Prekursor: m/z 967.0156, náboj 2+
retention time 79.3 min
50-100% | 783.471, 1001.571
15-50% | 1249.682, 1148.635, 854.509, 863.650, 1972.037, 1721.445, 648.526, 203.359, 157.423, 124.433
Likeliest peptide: (-17.03)-QLPSFQTFFAPALDVIR
Match probability: 90%
Calculated mass: 1932.0145 Da | Explained intensity: 62% | Bond coverage: 5 of 16 | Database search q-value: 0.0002 | Source protein: Endothelial cell-selective adhesion molecule (ESAM, Q96AP7) | Taxon: Homo sapiens | Neutral mass: 1932.017 Da | Residues the ladder does not order: Q1-Q6, P11-R17
Peak annotations:
ion	m/z
y7	783.471
y8 +A	854.509
y9 +F	1001.571
y10 +F	1148.635
y11 +T	1249.682

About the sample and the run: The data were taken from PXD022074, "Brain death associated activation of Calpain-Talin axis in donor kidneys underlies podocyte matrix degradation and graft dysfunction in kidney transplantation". The sample comes from Homo sapiens. The sample: run type: fraction series; material: kidney cortex biopsy, pooled; fraction: gel slice 13. enzyme=trypsin. Tandem mass spectra were obtained on Q Exactive HF.